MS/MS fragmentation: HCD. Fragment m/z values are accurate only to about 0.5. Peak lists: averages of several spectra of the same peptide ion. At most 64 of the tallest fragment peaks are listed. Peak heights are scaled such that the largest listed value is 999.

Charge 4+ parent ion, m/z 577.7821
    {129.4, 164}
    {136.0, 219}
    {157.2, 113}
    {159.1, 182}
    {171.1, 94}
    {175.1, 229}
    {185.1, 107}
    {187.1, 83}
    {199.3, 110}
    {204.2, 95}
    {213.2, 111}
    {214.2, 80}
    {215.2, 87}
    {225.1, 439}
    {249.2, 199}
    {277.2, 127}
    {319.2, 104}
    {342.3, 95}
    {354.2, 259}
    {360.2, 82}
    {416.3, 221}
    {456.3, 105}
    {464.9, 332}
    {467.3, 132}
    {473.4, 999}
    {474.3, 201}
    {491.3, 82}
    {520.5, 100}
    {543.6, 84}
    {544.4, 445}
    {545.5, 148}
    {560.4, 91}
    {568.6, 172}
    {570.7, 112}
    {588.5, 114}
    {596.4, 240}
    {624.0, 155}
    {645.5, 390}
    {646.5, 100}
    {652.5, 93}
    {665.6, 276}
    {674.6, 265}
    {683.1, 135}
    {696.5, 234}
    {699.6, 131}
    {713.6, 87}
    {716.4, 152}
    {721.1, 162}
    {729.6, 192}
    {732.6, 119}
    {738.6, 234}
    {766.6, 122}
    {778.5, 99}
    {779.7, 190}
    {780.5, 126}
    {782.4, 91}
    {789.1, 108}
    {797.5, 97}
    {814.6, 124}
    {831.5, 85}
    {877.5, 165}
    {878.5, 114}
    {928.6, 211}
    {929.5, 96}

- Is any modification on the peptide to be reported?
  Nope.

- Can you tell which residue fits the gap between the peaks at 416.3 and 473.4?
  Between the peaks lies a gap of 57.1, matching glycine (G), for which the residue mass is 57.0.

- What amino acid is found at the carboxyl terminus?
  Arginine, i.e. R.

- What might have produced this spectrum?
  SHELEWQQHATQTSTAGGALR
P(correct): 0.99

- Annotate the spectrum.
  175.1 → y1
416.3 → y4
473.4 → y5
544.4 → y6
645.5 → y7
225.1 → b2
354.2 → b3
467.3 → b4
596.4 → b5
782.4 → b6
588.5 → b9^2
624.0 → b10^2
738.6 → b12^2
789.1 → b13^2
157.2 → y1-H2O
342.3 → y3-NH3
665.6 → b11-H2O^2
729.6 → b12-H2O^2
674.6 → b11^2 or b19^3
159.1 → imm. W
474.3 → y5 M+1
545.5 → y6 M+1
646.5 → y7 M+1